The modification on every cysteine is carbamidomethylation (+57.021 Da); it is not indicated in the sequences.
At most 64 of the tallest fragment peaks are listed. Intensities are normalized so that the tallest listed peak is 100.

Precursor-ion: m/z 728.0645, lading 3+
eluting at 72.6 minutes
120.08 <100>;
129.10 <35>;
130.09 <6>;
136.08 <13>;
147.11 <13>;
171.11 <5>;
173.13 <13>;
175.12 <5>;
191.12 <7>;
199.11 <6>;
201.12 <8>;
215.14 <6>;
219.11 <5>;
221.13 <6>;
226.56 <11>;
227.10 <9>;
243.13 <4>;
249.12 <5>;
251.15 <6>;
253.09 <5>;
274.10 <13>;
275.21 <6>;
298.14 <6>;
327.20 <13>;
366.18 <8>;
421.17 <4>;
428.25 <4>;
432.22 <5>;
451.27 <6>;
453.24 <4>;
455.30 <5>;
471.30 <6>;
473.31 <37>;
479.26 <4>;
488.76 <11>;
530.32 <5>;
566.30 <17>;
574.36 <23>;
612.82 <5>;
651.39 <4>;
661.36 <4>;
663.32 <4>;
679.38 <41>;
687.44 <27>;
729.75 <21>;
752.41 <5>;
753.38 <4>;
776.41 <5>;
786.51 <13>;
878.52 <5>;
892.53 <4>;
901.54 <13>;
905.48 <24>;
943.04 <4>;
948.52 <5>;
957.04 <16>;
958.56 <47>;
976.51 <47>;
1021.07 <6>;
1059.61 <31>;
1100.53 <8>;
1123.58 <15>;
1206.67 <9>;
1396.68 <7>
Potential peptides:
1. SILHDLPEAFTGDVITPTKK [almost certain]
Molecular formula: C99H160N24O31
Monoisotopic mass: 2181.1681 Da
Backbone bonds with an ion: 15 of 19
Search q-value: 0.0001
From protein: HD superfamily hydrolase (Ferpe_1347, H9UD31)
Observed mass: 2181.172 Da
Order taken from the database: S1-I2, L3-H4, P7-E8, P17-T18
Peak labels:
120.08	immonium F
958.56	y(9)
976.51	b(9)
679.38	b(6)
473.31	y(4)
129.10	y(1)-H2O
1059.61	y(10)
687.44	y(6)
905.48	b(8)
574.36	y(5)
566.30	b(5)
1123.58	b(10)
327.20	int. PTK
274.10	int. TGD
786.51	y(7)
173.13	a(2)
901.54	y(8)
147.11	y(1)
488.76	b(9)++
227.10	int. PE
201.12	b(2)
366.18	int. LHD
191.12	int. AF-CO
1396.68	b(13)
451.27	b(4)
298.14	int. PEA
130.09	y(1)-NH3
251.15	int. LH
215.14	int. IT
275.21	y(2)
221.13	int. FT-CO
199.11	int. TP
249.12	int. FT
612.82	b(11)++
948.52	a(9)
253.09	int. HD
171.11	int. TP-CO
219.11	int. AF
455.30	y(4)-H2O
752.41	y(14)++
453.24	b(8)++
479.26	int. ILHD
421.17	int. FTGD
661.36	b(6)-H2O
428.25	int. TPTK
651.39	a(6)

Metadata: Taxonomy: Fervidobacterium pennivorans DSM 9078. Experimental condition: strain: DSM 9078; genome: CP003260. The peptides result from digestion with trypsin. These spectra were measured on Orbitrap Exploris 480.